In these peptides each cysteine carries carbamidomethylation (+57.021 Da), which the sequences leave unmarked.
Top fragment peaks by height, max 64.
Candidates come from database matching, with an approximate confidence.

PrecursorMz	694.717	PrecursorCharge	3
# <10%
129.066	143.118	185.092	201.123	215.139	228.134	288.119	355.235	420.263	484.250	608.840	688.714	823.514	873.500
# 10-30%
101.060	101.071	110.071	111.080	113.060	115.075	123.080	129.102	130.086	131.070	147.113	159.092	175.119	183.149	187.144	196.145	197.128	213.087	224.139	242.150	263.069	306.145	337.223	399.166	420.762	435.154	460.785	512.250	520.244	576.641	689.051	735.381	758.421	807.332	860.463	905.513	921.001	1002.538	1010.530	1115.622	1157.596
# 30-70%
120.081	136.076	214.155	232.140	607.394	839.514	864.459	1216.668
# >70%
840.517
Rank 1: QILPDWLTIEEHPHLLK - 99%
PTMs: none
Elemental formula: C98H152N24O26
Monoisotopic mass: 2081.1310 Da
Bonds covered: 10 of 16
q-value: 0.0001
Observed mass: 2081.129 Da
Peak assignments: y1 = 147.11; y3(2+) = 187.14; y5 = 607.39; y7 = 873.50; y8 = 1002.54; y9 = 1115.62; y10 = 1216.67; y10(2+) = 608.84; y12(2+) = 758.42; y14(2+) = 864.46; y14(3+) = 576.64; y15(2+) = 921.00; b2 = 242.15; b3 = 355.24; y1-H2O = 129.10; y1-NH3 = 130.09; b2-H2O = 224.14; b3-H2O = 337.22; b6-H2O = 735.38; a1 = 101.07; a2 = 214.16; prec-H2O(3+) = 688.71; internal PDW = 399.17; internal LPDW = 512.25; immonium H = 110.07; immonium W = 159.09; prec-H2O(3+) isotope = 689.05

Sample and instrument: Proteins were subjected to digestion with trypsin. Fragmentation: HCD; instrument: Orbitrap Exploris 480.